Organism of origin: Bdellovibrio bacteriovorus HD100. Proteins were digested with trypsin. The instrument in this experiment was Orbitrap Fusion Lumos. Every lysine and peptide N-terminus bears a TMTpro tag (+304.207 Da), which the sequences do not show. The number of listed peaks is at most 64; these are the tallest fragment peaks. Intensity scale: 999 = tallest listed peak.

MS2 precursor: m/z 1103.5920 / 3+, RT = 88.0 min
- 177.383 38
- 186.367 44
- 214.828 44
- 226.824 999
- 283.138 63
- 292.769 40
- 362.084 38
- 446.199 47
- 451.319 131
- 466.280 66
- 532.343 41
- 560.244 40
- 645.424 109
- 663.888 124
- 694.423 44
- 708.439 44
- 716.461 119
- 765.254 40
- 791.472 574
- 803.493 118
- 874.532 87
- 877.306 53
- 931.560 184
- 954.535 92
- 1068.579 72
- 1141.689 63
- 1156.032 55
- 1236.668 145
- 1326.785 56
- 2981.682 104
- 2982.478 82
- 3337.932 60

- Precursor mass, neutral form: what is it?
  3307.754 Da, i.e. (m/z − 1.00728) × 3.

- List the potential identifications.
  GIGLASAGPLNAETGTLMNPANYPGWK
Confidence in the match: very high

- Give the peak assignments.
  283.138 int NPA, 451.319 y1+, 532.343 b3+, 645.424 b4+, 694.423 y3+, 716.461 b5+, 791.472 y4+, 803.493 b6+, 874.532 b7+, 931.560 b8+, 954.535 y5+, 1068.579 y6+, 1141.689 b10+, 1236.668 y8+

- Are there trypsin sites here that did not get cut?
  The peptide contains none.

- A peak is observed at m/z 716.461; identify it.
  It is b5+ at m/z 716.461: the first 5 residues (GIGLA), charge 1+.

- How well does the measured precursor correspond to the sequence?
  The calculated m/z equals 1103.5913; accordingly, the error equals +0.6 ppm.